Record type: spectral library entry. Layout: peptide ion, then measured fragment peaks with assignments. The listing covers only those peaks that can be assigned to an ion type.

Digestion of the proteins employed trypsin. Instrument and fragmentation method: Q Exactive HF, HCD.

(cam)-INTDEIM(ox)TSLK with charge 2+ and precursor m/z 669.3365
129.102  14.1 [y1-18]
130.086  4.5 [y1-17]
143.118  100.0 [a1]
147.113  9.3 [y1]
216.098  3.9 [int. NT]
285.156  9.8 [b2]
347.229  3.5 [y3]
386.204  2.4 [b3]
448.277  6.0 [y4]
531.315  5.5 [y5-64]
595.311  6.2 [y5]
644.396  3.7 [y6-64]
708.400  4.7 [y6]
837.435  4.8 [y7]
888.470  6.0 [y8-64]
952.471  5.2 [y8]
989.513  12.0 [y9-64]
1053.516  9.5 [y9]
1103.563  8.8 [y10-64]
1149.539  2.6 [y10-18]
1150.530  5.6 [y10-17]
1167.549  8.1 [y10]
Confidence: 0.85